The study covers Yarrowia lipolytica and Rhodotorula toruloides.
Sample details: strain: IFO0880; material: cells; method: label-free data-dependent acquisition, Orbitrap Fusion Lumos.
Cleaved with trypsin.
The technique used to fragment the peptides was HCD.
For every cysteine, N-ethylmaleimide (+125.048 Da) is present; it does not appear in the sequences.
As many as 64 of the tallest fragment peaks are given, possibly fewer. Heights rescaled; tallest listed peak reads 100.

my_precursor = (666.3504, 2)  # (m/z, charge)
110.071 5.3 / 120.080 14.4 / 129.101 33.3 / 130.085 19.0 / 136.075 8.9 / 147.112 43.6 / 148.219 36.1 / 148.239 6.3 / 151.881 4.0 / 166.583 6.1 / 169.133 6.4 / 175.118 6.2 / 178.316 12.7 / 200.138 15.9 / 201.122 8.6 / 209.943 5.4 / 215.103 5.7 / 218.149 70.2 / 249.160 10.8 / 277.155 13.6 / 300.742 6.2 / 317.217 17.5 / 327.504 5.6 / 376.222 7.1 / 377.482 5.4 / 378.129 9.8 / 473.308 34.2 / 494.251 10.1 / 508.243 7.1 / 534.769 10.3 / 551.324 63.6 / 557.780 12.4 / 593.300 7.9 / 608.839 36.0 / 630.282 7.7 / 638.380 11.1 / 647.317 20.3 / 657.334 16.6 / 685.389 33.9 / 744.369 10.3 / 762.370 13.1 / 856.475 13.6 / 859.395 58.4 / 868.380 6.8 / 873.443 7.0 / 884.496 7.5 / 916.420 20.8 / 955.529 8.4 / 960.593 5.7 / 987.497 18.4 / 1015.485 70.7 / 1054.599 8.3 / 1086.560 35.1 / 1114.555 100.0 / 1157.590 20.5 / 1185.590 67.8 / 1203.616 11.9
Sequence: DDFLRPDGVVAK (almost certain)
Modifications: none
Calculated mass: 1330.6881 Da
Precursor error: -1.4 ppm
Bonds covered: 10 of 11
Neutral mass: 1330.686 Da
Residues the ladder does not order: L4-R5
Identified fragments: immonium F at 120.08, y1-H2O at 129.10, y1-NH3 at 130.09, y1 at 147.11, y2-H2O at 200.14, y2-NH3 at 201.12, y2 at 218.15, y3 at 317.22, b3 at 378.13, y5 at 473.31, b9^2 at 508.24, y10^2 at 551.32, b10^2 at 557.78, b11^2 at 593.30, y11^2 at 608.84, b5-NH3 at 630.28, b5 at 647.32, y7 at 685.39, b6 at 744.37, b7 at 859.40, b8 at 916.42, b9 at 1015.49, a10 at 1086.56, b10 at 1114.56, a11 at 1157.59, b11 at 1185.59